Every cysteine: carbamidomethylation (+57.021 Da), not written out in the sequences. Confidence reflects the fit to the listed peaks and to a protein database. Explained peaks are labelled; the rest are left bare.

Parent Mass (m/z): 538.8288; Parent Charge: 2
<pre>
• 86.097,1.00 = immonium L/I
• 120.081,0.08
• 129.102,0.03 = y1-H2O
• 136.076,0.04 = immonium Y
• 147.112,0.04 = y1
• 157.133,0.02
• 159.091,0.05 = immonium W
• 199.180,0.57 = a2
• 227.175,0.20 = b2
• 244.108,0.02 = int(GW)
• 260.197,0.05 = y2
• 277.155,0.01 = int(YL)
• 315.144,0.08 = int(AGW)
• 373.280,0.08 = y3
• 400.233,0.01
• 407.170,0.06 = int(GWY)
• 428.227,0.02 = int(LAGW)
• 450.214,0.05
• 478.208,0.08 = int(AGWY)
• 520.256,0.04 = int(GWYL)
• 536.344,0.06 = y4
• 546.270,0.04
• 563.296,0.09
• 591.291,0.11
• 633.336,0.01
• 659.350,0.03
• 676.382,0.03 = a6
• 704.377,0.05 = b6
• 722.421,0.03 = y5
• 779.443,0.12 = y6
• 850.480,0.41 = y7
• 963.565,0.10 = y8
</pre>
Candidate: ILAGWYLLK
Chance of being right: 99%
Theoretical neutral mass: 1075.6430 Da | Precursor error: +0.0 ppm | Share of listed intensity explained: 88% | Bonds covered: 8 of 8 | Residues whose order the peaks leave open: none

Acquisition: The sample was sourced from Sordaria macrospora. Recorded for this sample: strain: R19027 (wild type); genotype: wild type; genome: PRJNA391581; material: mycelium; time: 7 days; medium: BMM liquid medium; method: trypsin digestion, pH 8. The protein sample was treated with trypsin for digestion.